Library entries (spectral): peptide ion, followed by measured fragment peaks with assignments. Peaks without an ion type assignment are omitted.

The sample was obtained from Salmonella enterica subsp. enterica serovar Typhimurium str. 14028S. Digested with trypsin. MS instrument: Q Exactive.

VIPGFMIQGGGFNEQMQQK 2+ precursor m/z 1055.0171
(302.150;31) <PGF internal>
(385.223;7) <y3-H2O>
(433.192;33) <PGFM internal>
(534.271;9) <y4>
(546.275;26) <PGFMI internal>
(662.332;11) <y5>
(674.336;22) <PGFMIQ internal>
(791.375;15) <y6>
(905.426;13) <y7>
(940.434;13) <y17-NH3 2+>
(1109.510;15) <y9>
(1166.526;21) <y10>
(1223.553;100) <y11>
(1334.581;41) <y12-NH3>
(1351.614;36) <y12>
(1464.690;34) <y13>
(1595.743;15) <y14>
Conf.: secure

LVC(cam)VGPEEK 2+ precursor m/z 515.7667
(72.081;13) <immonium V>
(84.081;3) <immonium K-NH3>
(86.097;30) <immonium L/I>
(129.102;5) <y1-H2O>
(130.087;3) <y1-NH3>
(133.043;11) <immonium C(cam)>
(147.113;4) <y1>
(185.165;52) <a2>
(213.160;14) <b2>
(232.111;12) <VC(cam)-CO internal>
(258.145;5) <y2-H2O>
(259.092;2) <EE internal>
(260.107;6) <VC(cam) internal>
(276.155;5) <y2>
(284.123;3) <GPE internal>
(356.145;2) <PEE internal>
(373.191;9) <b3>
(400.685;4) <y7-H2O 2+>
(413.166;4) <GPEE internal>
(502.249;9) <y4>
(541.264;3) <y5-H2O>
(559.273;50) <y5>
(658.343;28) <y6>
(801.344;6) <y7-NH3>
(818.372;100) <y7>
(917.436;11) <y8>
Conf.: secure

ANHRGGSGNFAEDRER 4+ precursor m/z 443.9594
(169.061;4) <b2-NH3>
(175.119;5) <y1>
(186.087;2) <b2>
(352.669;1) <y5 2+>
(439.457;3) <precursor-H2O 4+>
(460.263;10) <y3>
(491.220;2) <b10-NH3 2+>
(510.229;1) <y8-NH3 2+>
(558.262;2) <y4-NH3>
(575.289;17) <y4>
(590.771;3) <y10 2+>
(591.261;1) <b12-NH3 2+>
(687.308;4) <y5-NH3>
(758.343;2) <y6-NH3>
(775.369;7) <y6>
(785.374;2) <y14-H2O 2+>
(851.390;1) <b9>
(922.438;10) <y7>
(998.457;4) <b10>
(1036.481;5) <y8>
(1093.504;8) <y9>
(1294.577;14) <y12>
(1450.678;23) <y13>
(1570.714;14) <y14-NH3>
(1587.737;98) <y14>
(1684.754;40) <y15-NH3>
(1701.782;100) <y15>
(1772.827;43) <precursor>
Conf.: secure

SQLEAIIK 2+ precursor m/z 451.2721
(84.045;4) <immonium E-H2O>
(84.081;8) <immonium K-NH3>
(86.097;25) <immonium L/I>
(129.103;14) <y1-H2O>
(130.086;8) <y1-NH3>
(147.113;18) <y1>
(188.103;6) <a2>
(199.072;8) <b2-NH3>
(201.087;6) <EA internal>
(216.098;69) <b2>
(243.134;7) <LE internal>
(260.197;28) <y2>
(314.171;28) <LEA internal>
(329.182;5) <b3>
(373.282;9) <y3>
(398.750;12) <y7-H2O 2+>
(427.254;29) <LEAI internal>
(442.758;5) <precursor-NH3 2+>
(444.320;15) <y4>
(555.347;6) <y5-H2O>
(573.358;28) <y5>
(686.444;100) <y6>
(797.477;31) <y7-NH3>
Conf.: secure

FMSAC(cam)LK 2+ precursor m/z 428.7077
(86.097;31) <immonium L/I>
(104.053;9) <immonium M>
(120.081;66) <immonium F>
(129.103;17) <y1-H2O>
(133.044;8) <immonium C(cam)>
(147.113;10) <y1>
(251.122;47) <a2>
(260.197;12) <y2>
(279.118;9) <b2>
(319.108;27) <SAC(cam) internal>
(420.230;10) <y3>
(578.296;100) <y5>
(691.333;11) <y6-H2O>
(709.337;22) <y6>
Conf.: secure

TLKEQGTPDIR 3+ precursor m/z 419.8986
(101.072;8) <immonium Q>
(102.055;4) <immonium E>
(175.119;11) <y1>
(187.144;50) <a2>
(288.203;100) <y2>
(403.230;9) <y3>
(500.285;98) <y4>
(522.273;8) <y9 2+>
(658.354;9) <y6>
(768.406;9) <y7-H2O>
Conf.: secure